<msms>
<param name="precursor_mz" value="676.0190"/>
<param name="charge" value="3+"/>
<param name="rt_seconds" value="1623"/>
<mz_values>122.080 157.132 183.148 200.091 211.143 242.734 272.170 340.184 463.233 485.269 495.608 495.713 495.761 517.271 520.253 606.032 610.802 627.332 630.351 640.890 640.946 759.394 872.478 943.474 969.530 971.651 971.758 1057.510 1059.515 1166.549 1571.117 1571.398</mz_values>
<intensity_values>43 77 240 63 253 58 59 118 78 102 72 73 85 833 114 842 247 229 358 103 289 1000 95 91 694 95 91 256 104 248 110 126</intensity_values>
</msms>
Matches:
#1 PLISTDSQTNPIEIPSGTR (confidence 0.90)
Mods: none | Mass error: -1.3 ppm | Bond coverage: 8 of 18 | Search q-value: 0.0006 | From protein: Uridine kinase (SS50377_11290, V6LVN2) | Protein positions: 2-20 | Species: Spironucleus salmonicida | Neutral mass: 2025.035 Da
Peak identities: 517.271 (y5), 630.351 (y6), 759.394 (y7), 872.478 (y8), 969.530 (y9), 485.269 (y9++), 211.143 (b2), 627.332 (b6), 943.474 (b9), 1057.510 (b10), 183.148 (a2), 340.184 (int(PIE))

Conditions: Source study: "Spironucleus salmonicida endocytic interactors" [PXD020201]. Sample from Spironucleus salmonicida. Sample conditions: extract: native anti-HA co-immunoprecipitation eluate. Protein digestion was performed with trypsin. MS used: Orbitrap Fusion Lumos.